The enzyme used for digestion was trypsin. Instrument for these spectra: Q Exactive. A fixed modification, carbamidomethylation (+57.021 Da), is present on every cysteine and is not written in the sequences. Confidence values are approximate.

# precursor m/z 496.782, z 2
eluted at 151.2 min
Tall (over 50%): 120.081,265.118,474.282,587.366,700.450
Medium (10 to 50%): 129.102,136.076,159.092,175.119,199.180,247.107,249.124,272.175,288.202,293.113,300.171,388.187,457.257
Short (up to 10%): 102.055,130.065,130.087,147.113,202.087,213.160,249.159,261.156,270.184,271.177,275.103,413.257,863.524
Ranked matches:
1. EYLIWLR (long shot)
2. EYIIWLR (long shot)
3. EYLLWLR (long shot)
These differ only by I and L, which have the same mass.
Measured neutral mass: 991.549 Da
Peak assignments under the best match: [(175.119, "y1 +R"), (288.202, "y2 +L"), (474.282, "y3 +W"), (587.366, "y4 +I"), (700.450, "y5 +L"), (293.113, "b2 +EY"), (271.177, "y2-NH3"), (457.257, "y3-NH3"), (275.103, "b2-H2O"), (388.187, "b3-H2O"), (102.055, "a1"), (265.118, "a2"), (272.175, "IW-CO internal"), (300.171, "IW internal"), (413.257, "LIW internal"), (136.076, "imm(Y)"), (159.092, "imm(W)")]